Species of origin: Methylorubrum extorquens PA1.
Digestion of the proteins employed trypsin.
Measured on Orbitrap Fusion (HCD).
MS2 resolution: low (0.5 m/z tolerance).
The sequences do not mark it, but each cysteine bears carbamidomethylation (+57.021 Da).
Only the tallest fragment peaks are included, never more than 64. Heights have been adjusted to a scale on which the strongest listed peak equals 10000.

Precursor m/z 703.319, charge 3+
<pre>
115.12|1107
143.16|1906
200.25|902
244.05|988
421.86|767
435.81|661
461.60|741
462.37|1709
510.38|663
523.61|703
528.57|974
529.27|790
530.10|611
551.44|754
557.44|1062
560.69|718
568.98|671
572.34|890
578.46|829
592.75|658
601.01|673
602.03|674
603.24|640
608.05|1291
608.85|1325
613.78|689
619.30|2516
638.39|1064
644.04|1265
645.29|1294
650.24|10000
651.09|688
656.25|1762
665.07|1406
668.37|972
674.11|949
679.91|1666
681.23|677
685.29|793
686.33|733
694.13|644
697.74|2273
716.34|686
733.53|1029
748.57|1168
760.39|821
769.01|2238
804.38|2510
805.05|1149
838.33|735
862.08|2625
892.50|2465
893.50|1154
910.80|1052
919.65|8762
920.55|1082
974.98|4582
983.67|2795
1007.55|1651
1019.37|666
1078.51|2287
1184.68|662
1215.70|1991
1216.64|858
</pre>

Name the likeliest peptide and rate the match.
AAQDDAAHLHADGSEGQTASR, 99%

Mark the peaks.
a2 = 115.12 | b2 = 143.16 | b11++ = 551.44 | b6 = 572.34 | y6 = 619.30 | y19-H2O+++ = 650.24 | y13++ = 665.07 | y20+++ = 679.91 | parent-H2O+++ = 697.74 | y14++ = 733.53 | y7 = 748.57 | y15++ = 769.01 | y16++ = 804.38 | y17++ = 862.08 | y9 = 892.50 | y18++ = 919.65 | y19++ = 983.67 | y10 = 1007.55 | y11 = 1078.51 | y12 = 1215.70